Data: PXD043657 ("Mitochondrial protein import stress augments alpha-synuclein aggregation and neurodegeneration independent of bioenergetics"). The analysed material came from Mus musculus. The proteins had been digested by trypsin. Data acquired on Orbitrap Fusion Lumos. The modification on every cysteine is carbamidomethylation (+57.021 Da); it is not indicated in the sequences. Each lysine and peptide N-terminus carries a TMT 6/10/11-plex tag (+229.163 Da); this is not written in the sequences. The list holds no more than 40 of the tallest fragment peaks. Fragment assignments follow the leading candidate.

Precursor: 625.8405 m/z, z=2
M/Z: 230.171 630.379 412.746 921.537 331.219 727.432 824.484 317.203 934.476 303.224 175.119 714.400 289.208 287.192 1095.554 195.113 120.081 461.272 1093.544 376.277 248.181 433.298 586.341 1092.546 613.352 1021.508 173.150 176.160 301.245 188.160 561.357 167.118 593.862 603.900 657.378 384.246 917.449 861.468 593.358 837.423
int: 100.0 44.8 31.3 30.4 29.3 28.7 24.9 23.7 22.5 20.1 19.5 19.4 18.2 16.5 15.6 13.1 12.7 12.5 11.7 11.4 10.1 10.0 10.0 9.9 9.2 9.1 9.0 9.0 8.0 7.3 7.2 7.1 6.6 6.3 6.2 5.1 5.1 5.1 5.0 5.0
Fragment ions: y1 175.119 | y8 837.423 | y9 934.476 | b1 317.203 | b4 586.341 | b5 657.378 | b6 714.400 | b7 861.468 | y9-NH3 917.449 | a1 289.208 | immonium F 120.081 | tag ion 230.171
Putative peptide: SPTAAGFSQR (0.99)
Elemental formula: C51[13C]4H88N15[15N]O17
Theoretical neutral mass: 1249.6618 Da
Precursor mass error: +3.7 ppm
Intensity explained: 38%
Species: Mus musculus